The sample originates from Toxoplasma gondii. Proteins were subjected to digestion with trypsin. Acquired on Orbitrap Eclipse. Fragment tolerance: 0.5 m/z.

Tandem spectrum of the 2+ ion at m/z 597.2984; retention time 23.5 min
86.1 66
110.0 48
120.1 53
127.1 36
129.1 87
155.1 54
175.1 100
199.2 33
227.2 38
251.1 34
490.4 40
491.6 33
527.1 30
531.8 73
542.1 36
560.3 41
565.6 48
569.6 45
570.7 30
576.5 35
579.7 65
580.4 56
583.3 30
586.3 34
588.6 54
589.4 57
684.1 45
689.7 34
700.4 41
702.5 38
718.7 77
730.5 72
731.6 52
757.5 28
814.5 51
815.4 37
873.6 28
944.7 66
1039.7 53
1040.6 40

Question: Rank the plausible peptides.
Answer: GPGPAGGPLGEER - 99%

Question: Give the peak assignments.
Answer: {"Imm-L/I": 86.1, "a2": 127.1, "b2": 155.1, "y1": 175.1, "y4": 490.4, "precursor-H2O++": 588.6, "y6": 700.4, "y7": 757.5, "y8": 814.5, "b11-NH3": 873.6, "y11": 1039.7, "y11 M+1": 1040.6}

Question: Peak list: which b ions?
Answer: b2.